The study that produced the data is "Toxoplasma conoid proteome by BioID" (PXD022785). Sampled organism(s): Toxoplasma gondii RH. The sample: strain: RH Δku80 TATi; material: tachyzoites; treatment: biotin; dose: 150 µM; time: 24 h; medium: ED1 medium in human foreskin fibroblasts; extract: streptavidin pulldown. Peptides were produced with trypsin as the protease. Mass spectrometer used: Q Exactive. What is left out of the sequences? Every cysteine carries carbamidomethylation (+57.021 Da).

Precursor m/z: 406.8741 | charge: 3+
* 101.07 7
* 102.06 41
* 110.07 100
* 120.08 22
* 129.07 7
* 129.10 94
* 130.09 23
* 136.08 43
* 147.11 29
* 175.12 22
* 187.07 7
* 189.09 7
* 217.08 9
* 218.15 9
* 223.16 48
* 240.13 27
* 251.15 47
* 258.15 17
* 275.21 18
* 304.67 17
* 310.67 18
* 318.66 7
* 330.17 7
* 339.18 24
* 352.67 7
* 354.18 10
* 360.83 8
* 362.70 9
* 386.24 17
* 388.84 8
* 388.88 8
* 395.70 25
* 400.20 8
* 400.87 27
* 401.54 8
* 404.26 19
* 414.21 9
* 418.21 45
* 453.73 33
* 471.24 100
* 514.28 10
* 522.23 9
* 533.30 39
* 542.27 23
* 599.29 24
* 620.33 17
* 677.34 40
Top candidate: HLYGAGSEEKK
Confidence: very strong
Modified residues: none | Chemical formula: C53H83N15O18 | Calculated monoisotopic mass: 1217.6041 Da | Precursor error: -2.9 ppm | Explained intensity: 73% | Bonds covered: 8 of 10 | Source protein: very-long-chain (3R)-3-hydroxyacyl-CoA dehydratase (BN1205_095400, B6K8J7) | Organism: Toxoplasma gondii | Order not fixed by the main ion series: H1-L2
Peak labels: [(147.11, "y1"), (275.21, "y2"), (533.30, "y4"), (620.33, "y5"), (310.67, "y5(2+)"), (677.34, "y6"), (339.18, "y6(2+)"), (251.15, "b2"), (414.21, "b3"), (471.24, "b4"), (542.27, "b5"), (599.29, "b6"), (129.10, "y1-H2O"), (130.09, "y1-NH3"), (386.24, "y3-H2O"), (258.15, "y4-H2O(2+)"), (330.17, "y6-H2O(2+)"), (223.16, "a2"), (514.28, "a5"), (400.87, "prec-H2O(3+)"), (101.07, "int GA-CO"), (129.07, "int GA"), (189.09, "int SE-CO"), (217.08, "int SE"), (102.06, "immonium E"), (110.07, "immonium H"), (136.08, "immonium Y")]